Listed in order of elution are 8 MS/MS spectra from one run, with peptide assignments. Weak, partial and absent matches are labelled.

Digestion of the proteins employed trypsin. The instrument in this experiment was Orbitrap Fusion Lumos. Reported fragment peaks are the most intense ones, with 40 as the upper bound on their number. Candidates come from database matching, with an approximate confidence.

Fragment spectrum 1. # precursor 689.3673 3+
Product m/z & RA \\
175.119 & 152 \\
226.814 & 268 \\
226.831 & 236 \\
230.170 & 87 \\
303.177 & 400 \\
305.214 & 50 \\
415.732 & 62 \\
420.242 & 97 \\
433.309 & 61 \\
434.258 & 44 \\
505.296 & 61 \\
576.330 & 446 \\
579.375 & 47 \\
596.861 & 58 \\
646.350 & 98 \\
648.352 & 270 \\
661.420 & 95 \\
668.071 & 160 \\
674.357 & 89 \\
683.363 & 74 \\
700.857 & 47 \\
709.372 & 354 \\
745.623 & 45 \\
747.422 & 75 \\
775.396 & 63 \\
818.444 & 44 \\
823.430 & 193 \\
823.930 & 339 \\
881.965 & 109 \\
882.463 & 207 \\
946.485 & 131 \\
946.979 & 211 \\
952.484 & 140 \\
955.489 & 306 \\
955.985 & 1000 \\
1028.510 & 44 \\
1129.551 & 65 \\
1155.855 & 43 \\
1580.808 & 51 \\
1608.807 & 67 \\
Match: (tmtpro)-DLDVTATNRETLEQR with an M+1 precursor
Confidence: high
Matched intensity: 41%
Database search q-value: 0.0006
Precursor neutral mass: 2065.080 Da (M+1 peak)
Peaks accounted for:
- 175.119: y1
- 303.177: y2
- 305.214: whole tag
- 420.242: b1
- 646.350: y5
- 648.352: b3
- 683.363: parent-NH3+++
- 700.857: y12-NH3++
- 709.372: y12++
- 747.422: b4
- 775.396: y6
- 823.430: y14++
- 823.930: y14++ isotope
- 881.965: b13++
- 882.463: b13++ isotope
- 1028.510: y8-NH3
- 1129.551: y9-NH3

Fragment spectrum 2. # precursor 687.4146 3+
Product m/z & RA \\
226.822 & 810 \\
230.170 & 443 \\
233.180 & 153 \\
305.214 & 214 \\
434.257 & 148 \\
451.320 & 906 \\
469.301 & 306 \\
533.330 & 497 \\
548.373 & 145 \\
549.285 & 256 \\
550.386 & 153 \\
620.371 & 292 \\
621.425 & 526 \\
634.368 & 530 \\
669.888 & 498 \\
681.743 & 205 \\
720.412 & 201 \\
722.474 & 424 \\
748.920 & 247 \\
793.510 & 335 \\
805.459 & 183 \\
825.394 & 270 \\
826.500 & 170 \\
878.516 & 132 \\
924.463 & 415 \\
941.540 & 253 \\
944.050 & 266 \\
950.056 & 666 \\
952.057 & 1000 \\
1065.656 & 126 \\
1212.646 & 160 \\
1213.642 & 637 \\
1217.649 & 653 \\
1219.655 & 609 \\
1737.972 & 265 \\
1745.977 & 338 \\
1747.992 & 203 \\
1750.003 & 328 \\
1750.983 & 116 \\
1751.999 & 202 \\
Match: (tmtpro)-K(tmtpro)AEQW(ox)ATGLK(tmtpro)
Confidence: fairly high
Matched intensity: 36%
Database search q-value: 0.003
Precursor neutral mass: 2059.222 Da
Peaks accounted for:
- 305.214: whole tag
- 451.320: y1
- 469.301: b3++
- 533.330: b4++
- 621.425: y3
- 634.368: b5++
- 669.888: b6++
- 681.743: parent-NH3+++
- 720.412: b7++
- 722.474: y4
- 748.920: b8++
- 793.510: y5
- 805.459: b9++
- 1065.656: b4

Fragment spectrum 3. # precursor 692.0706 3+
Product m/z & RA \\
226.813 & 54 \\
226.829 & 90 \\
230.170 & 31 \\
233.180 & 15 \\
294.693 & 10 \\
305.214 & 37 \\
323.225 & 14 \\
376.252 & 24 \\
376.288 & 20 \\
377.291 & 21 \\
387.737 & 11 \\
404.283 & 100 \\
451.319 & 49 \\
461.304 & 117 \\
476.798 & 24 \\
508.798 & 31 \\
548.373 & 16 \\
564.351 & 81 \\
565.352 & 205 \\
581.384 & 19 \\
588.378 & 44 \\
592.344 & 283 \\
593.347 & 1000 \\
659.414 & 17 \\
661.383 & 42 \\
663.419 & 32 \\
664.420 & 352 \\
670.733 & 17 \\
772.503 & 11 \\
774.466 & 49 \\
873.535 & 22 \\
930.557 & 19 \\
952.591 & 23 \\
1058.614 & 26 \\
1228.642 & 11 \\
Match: (tmtpro)-AIGDIVGQPM(ox)LAHK(tmtpro)
Confidence: fairly high
Matched intensity: 15%
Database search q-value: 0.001
Precursor neutral mass: 2073.190 Da
Peaks accounted for:
- 294.693: y2++
- 305.214: whole tag
- 376.252: b1
- 451.319: y1
- 476.798: y6-CH4SO++
- 508.798: y6++
- 588.378: y2
- 659.414: y3
- 661.383: b4
- 670.733: parent-CH4SO+++
- 772.503: y4
- 774.466: b5
- 873.535: b6
- 930.557: b7
- 952.591: y6-CH4SO
- 1058.614: b8

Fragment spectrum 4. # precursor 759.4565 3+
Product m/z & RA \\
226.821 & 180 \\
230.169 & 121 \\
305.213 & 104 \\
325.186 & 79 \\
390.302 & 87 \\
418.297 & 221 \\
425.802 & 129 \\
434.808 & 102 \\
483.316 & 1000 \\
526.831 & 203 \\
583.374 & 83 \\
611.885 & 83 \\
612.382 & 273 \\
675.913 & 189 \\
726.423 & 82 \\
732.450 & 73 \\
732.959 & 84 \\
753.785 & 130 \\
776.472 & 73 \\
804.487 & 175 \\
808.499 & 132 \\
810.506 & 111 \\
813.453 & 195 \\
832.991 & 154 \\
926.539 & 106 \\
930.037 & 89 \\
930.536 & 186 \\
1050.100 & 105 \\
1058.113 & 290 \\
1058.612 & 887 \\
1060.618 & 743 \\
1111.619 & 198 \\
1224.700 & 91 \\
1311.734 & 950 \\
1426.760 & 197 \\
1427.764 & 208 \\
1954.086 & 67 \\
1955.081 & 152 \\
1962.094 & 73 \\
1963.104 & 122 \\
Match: (tmtpro)-IK(tmtpro)N(deam)SIGQLSNPVQIR
Confidence: high
Matched intensity: 60%
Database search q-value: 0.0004
Precursor neutral mass: 2275.348 Da
Peaks accounted for:
- 305.213: whole tag
- 325.186: int(PVQ)
- 390.302: a1
- 418.297: b1
- 425.802: b2++
- 483.316: b3++
- 526.831: b4++
- 583.374: b5++
- 611.885: b6++
- 612.382: y5
- 675.913: b7++
- 726.423: y6
- 732.450: b8++
- 753.785: parent-NH3+++
- 813.453: y7
- 832.991: b10++
- 926.539: y8
- 930.037: y14++
- 930.536: y14++ isotope
- 1111.619: y10
- 1224.700: y11
- 1311.734: y12
- 1426.760: y13
- 1427.764: y13 isotope

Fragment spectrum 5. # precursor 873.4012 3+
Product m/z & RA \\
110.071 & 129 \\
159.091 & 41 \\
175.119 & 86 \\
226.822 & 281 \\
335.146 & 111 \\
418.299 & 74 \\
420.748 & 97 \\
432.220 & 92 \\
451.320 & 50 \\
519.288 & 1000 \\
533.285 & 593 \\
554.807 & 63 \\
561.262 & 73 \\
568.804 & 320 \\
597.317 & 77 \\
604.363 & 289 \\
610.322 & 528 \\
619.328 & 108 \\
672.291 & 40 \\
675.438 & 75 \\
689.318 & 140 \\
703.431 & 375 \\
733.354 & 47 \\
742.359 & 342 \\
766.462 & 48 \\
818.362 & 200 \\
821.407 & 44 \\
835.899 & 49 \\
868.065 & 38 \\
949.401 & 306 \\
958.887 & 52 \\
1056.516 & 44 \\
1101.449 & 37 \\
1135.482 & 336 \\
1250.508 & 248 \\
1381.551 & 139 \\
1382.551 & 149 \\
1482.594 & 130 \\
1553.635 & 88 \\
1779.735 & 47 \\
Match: (tmtpro)-IGEVHD(-h2o)GAATMDWMEQEQER
Confidence: fairly high
Matched intensity: 72%
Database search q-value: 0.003
Precursor neutral mass: 2617.182 Da
Peaks accounted for:
- 110.071: immonium H
- 159.091: immonium W
- 175.119: y1
- 418.299: b1
- 420.748: b5++
- 432.220: y3
- 533.285: b8++
- 561.262: y4
- 568.804: b9++
- 604.363: b3
- 610.322: b10-H2O++
- 619.328: b10++
- 672.291: y5-NH3
- 675.438: a4
- 689.318: y5
- 703.431: b4
- 733.354: b12-H2O++
- 742.359: b12++
- 818.362: y6
- 949.401: y7
- 1135.482: y8
- 1250.508: y9
- 1381.551: y10
- 1382.551: y10 isotope
- 1482.594: y11
- 1553.635: y12

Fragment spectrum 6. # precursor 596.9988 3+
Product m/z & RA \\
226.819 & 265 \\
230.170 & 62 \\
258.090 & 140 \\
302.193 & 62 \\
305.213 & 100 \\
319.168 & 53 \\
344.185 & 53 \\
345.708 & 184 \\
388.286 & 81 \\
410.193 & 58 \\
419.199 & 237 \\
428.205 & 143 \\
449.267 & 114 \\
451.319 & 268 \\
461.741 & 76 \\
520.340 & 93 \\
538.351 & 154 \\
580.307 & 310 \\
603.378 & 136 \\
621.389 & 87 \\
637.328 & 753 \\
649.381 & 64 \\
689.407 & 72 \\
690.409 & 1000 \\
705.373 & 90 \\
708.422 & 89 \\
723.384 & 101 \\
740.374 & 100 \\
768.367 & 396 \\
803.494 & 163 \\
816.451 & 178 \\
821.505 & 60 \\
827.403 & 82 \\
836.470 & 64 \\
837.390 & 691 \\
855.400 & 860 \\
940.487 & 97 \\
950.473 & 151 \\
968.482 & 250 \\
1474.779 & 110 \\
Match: (tmtpro)-SGMGMSIIST(-h2o)SK(tmtpro)
Confidence: fairly high
Matched intensity: 77%
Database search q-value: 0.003
Precursor neutral mass: 1787.975 Da
Peaks accounted for:
- 302.193: y3-H2O++
- 305.213: whole tag
- 345.708: y4-H2O++
- 449.267: b2
- 451.319: y1
- 520.340: y2-H2O
- 538.351: y2
- 580.307: b3
- 603.378: y3-H2O
- 621.389: y3
- 637.328: b4
- 690.409: y4-H2O
- 708.422: y4
- 740.374: a5
- 768.367: b5
- 803.494: y5-H2O
- 821.505: y5
- 827.403: a6
- 837.390: b6-H2O
- 855.400: b6
- 940.487: a7
- 950.473: b7-H2O
- 968.482: b7

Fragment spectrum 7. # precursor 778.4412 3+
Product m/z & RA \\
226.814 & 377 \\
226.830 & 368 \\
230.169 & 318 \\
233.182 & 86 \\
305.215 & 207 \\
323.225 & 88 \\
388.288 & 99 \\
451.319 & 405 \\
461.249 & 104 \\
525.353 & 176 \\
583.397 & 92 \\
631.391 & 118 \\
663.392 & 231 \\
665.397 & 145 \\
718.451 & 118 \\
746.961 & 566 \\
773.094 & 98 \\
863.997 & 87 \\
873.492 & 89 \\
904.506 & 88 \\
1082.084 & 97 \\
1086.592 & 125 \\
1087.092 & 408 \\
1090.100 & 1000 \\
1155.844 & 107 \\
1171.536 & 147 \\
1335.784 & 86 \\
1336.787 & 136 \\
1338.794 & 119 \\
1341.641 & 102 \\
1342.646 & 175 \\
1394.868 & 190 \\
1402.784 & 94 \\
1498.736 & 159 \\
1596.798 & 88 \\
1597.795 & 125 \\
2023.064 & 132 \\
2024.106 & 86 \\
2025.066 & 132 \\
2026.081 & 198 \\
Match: (tmtpro)-K(tmtpro)VGVGLGTNYEEW(kyn)LR
Confidence: low
Precursor neutral mass: 2332.302 Da
Peaks accounted for:
- 305.215: whole tag
- 461.249: y3-NH3
- 525.353: b5++
- 863.997: b11++
- 1171.536: y9
- 1341.641: y11
- 1596.798: y14
- 1597.795: y14 isotope

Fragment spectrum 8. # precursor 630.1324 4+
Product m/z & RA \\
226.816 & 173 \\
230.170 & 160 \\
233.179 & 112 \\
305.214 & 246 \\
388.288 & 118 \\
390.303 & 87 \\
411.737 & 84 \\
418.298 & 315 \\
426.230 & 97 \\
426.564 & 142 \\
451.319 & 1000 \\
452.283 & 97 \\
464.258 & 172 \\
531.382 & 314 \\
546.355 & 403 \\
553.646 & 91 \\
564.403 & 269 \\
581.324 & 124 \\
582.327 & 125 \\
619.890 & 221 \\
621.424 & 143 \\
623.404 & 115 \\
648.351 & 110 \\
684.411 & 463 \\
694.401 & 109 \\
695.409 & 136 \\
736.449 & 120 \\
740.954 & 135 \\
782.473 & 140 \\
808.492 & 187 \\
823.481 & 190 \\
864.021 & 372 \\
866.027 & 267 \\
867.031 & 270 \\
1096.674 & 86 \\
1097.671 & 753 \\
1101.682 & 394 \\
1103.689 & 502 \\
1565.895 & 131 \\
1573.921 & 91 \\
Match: (tmtpro)-LQPYK(tmtpro)EITLSN(deam)GLK(tmtpro)
Confidence: high
Matched intensity: 41%
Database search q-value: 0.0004
Precursor neutral mass: 2516.500 Da
Peaks accounted for:
- 305.214: whole tag
- 390.303: a1
- 418.298: b1
- 451.319: y1
- 546.355: b2
- 564.403: y2
- 619.890: b5++
- 621.424: y3
- 684.411: b6++
- 736.449: y4
- 740.954: b7++
- 782.473: b8-H2O++
- 823.481: y5